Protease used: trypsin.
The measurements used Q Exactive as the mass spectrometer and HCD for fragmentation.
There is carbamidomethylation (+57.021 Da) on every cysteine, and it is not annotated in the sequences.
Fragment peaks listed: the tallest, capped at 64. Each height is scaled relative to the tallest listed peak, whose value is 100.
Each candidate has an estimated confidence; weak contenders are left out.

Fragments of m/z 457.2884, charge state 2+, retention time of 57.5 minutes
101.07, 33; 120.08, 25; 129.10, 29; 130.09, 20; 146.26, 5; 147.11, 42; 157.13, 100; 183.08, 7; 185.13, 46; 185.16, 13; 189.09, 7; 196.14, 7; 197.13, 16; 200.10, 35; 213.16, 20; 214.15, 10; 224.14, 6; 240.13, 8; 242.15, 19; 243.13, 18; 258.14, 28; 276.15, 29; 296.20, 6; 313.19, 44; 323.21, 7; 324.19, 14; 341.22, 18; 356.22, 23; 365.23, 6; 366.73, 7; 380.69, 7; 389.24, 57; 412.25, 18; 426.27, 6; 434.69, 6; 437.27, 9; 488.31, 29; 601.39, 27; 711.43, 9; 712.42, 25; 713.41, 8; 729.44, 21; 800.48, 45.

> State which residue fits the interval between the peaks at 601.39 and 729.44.
Gap of 128.05 observed, consistent with residue mass 128.06 for glutamine (Q).

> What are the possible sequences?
{"IAQLVLEK": "secure"}

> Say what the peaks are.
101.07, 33 imm. Q; 120.08, 25 unknown; 129.10, 29 y1-H2O; 130.09, 20 y1-NH3; 146.26, 5 unknown; 147.11, 42 y1; 157.13, 100 a2; 183.08, 7 unknown; 185.13, 46 b2; 185.16, 13 int LV-CO; 189.09, 7 unknown; 196.14, 7 unknown; 197.13, 16 unknown; 200.10, 35 int AQ; 213.16, 20 int LV; 214.15, 10 int QL-CO; 224.14, 6 unknown; 240.13, 8 unknown; 242.15, 19 int QL; 243.13, 18 int LE; 258.14, 28 y2-H2O; 276.15, 29 y2; 296.20, 6 unknown; 313.19, 44 b3; 323.21, 7 unknown; 324.19, 14 unknown; 341.22, 18 int QLV; 356.22, 23 y6-H2O++; 365.23, 6 y6++; 366.73, 7 unknown; 380.69, 7 unknown; 389.24, 57 y3; 412.25, 18 int AQLV; 426.27, 6 b4; 434.69, 6 unknown; 437.27, 9 unknown; 488.31, 29 y4; 601.39, 27 y5; 711.43, 9 y6-H2O; 712.42, 25 y6-NH3; 713.41, 8 unknown; 729.44, 21 y6; 800.48, 45 y7.

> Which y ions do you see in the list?
y1, y2, y3, y4, y5, y6 and y7.